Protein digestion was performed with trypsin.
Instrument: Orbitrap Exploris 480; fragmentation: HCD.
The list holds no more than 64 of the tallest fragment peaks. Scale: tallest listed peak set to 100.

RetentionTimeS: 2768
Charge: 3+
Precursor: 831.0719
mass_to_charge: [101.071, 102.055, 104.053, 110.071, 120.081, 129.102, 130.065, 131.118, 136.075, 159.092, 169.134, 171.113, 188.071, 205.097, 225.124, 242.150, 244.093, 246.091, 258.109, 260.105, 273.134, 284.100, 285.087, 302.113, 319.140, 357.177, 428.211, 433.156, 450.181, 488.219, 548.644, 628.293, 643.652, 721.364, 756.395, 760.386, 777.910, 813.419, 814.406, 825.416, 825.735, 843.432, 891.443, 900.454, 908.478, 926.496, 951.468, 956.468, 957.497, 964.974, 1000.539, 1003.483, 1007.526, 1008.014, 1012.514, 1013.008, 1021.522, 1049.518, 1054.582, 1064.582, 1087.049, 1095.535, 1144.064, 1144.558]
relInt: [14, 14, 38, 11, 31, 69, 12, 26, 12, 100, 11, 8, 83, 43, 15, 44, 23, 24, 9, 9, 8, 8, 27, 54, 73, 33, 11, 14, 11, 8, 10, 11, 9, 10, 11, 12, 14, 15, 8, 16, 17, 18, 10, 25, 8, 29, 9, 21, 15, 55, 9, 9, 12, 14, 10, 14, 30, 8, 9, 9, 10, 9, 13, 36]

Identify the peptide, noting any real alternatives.
LQDAAEKGLKTGNDLMNELMNW - confident, 99%

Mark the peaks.
imm Q: 101.071
imm E: 102.055
imm M: 104.053
imm W: 159.092
int. GL: 171.113
y1: 205.097
b2-NH3: 225.124
b2: 242.150
int. QD: 244.093
int. MN: 246.091
int. DAA: 258.109
y2-NH3: 302.113
y2: 319.140
b3: 357.177
b4: 428.211
y3-NH3: 433.156
y3: 450.181
int. LMNE: 488.219
b6: 628.293
b14++: 721.364
b7: 756.395
b15++: 777.910
b8: 813.419
b16++: 843.432
b17-H2O++: 891.443
b17++: 900.454
b9-H2O: 908.478
b9: 926.496
b18-NH3++: 956.468
b18++: 964.974
b19-H2O++: 1012.514
b19-NH3++: 1013.008
b19++: 1021.522
b10: 1054.582
b21++: 1144.064

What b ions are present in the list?
b2, b3, b4, b6, b7, b8, b9, b10, b14, b15, b16, b17, b18, b19 and b21.

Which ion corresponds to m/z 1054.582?
The peak at m/z 1054.582 is the ion b10, which here means the first 10 residues (LQDAAEKGLK), charge 1+.

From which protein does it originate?
AsmA-like C-terminal domain-containing protein (Amuc_1323, B2UKM4), residues 498 to 519.